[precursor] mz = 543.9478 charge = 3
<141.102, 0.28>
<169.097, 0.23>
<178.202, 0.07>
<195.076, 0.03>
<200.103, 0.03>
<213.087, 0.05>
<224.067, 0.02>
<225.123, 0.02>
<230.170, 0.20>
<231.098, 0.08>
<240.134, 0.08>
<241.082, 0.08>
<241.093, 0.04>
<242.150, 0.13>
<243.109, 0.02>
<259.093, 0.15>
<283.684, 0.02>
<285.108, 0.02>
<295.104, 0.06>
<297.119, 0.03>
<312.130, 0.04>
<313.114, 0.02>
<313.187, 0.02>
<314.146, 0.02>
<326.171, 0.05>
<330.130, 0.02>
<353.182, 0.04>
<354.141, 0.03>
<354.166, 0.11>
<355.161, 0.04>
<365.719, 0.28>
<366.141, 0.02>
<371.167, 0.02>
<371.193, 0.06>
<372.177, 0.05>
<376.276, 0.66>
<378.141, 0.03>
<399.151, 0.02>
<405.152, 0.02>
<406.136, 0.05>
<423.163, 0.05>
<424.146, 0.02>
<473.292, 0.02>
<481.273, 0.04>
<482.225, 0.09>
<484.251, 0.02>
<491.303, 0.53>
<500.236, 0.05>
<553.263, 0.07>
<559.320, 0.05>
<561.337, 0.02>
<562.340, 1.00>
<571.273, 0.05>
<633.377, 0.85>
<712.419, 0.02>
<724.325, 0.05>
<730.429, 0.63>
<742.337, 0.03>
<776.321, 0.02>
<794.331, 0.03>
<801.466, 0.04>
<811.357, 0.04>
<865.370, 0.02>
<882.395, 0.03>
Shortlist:
#1 EELQANGSAPAADK[+229.1629] | 99%
PTMs: a TMT 6/10/11-plex tag on K14; Monoisotopic mass: 1628.8209 Da; Mass error: +0.4 ppm; Intensity explained: 87%; Cleavages seen: 11 of 13; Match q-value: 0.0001; Organism: Mus musculus; Residues the ladder does not order: N6-G7
Fragment ions: internal AP-CO 141.102, internal AP 169.097, internal QA 200.103, intact tag 230.170, a2 231.098, internal APA 240.134, b2-H2O 241.082, internal LQ 242.150, internal ANG 243.109, b2 259.093, internal LQA 313.187, internal QAN 314.146, internal ELQ-H2O 353.182, b3-H2O 354.166, internal PAAD 355.161, y5 2+ 365.719, internal QANG 371.167, internal ELQ 371.193, b3 372.177, y1 376.276, y2-H2O 473.292, b4-H2O 482.225, y2 491.303, b4 500.236, b5-H2O 553.263, y3 562.340, b5 571.273, y4 633.377, y5-H2O 712.419, b7-H2O 724.325, y5 730.429, b7 742.337, y6 801.466, b8-H2O 811.357, b9-H2O 882.395

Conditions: Source species: Mus musculus. Conditions of this sample: run type: fraction series; material: liver; genotype: Hlcs floxed; time: 24 h fasted; tmt mix: eGFP-injected control and iCre-injected Hlcs liver knockout; fraction: 19. The digest was prepared with trypsin. Note that the data were acquired on Orbitrap Fusion Lumos with HCD fragmentation.